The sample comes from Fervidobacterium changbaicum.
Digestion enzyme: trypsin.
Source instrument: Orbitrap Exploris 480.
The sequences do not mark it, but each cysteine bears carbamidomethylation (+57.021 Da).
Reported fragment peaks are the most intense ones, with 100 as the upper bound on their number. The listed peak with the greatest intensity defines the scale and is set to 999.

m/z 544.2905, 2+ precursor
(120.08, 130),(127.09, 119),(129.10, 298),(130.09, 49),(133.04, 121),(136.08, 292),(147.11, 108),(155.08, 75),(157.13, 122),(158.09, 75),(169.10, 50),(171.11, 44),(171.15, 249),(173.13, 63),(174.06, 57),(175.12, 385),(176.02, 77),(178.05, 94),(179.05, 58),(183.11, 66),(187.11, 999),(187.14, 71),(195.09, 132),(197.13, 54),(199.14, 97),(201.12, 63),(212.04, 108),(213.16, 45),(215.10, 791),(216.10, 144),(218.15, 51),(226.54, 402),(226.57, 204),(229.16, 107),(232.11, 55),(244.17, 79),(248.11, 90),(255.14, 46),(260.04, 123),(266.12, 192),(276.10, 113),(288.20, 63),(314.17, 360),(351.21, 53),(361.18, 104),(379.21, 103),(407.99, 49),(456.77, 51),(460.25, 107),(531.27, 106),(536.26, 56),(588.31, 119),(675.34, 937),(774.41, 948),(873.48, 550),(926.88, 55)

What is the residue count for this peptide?
10 amino acid residues.

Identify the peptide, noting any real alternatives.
{"DVVVSQVGER": 0.99}

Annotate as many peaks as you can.
y1 at 175.12, y3 at 361.18, y4 at 460.25, y5 at 588.31, y6 at 675.34, y7 at 774.41, y8 at 873.48, b2 at 215.10, b3 at 314.17, y1-NH3 at 158.09, a2 at 187.11, internal VV-CO at 171.15, internal VV at 199.14

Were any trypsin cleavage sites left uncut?
No site was missed.

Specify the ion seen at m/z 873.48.
The ion observed at m/z 873.48 is y8. It represents the last 8 residues (VVSQVGER), charge 1+.

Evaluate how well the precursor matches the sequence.
m/z (calc) = 544.2907; error = -0.5 ppm.